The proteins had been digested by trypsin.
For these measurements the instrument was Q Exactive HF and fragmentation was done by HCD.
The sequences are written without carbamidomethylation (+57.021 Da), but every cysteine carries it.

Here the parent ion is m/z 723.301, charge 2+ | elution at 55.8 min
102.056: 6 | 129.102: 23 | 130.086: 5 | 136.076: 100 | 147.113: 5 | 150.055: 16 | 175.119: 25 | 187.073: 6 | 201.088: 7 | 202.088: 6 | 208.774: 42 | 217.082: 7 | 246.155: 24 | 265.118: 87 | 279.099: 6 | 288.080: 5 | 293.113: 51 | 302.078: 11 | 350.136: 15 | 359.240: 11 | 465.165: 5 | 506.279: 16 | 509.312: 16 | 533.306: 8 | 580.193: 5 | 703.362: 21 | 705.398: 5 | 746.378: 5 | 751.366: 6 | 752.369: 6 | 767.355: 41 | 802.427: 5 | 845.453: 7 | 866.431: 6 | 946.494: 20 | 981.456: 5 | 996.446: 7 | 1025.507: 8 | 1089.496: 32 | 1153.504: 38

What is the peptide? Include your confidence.
1. YEGDDVNM(ox)M(ox)LAR | strong, 90%

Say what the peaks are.
136.076 -> imm Y, 265.118 -> a2, 293.113 -> b2, 767.355 -> y6, 1153.504 -> y10, 175.119 -> y1, 246.155 -> y2, 703.362 -> y6-CH4SO, 506.279 -> y4, 350.136 -> b3, 359.240 -> y3, 187.073 -> int. EG, 102.056 -> imm E, 866.431 -> y7, 981.456 -> y8, 580.193 -> b5, 802.427 -> y7-CH4SO, 465.165 -> b4

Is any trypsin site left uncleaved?
Missed cleavages: none.

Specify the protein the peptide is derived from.
Annexin D2 (ANN2, Q9XEE2), residues 158 to 169; it is shared, with other genes numbering 3.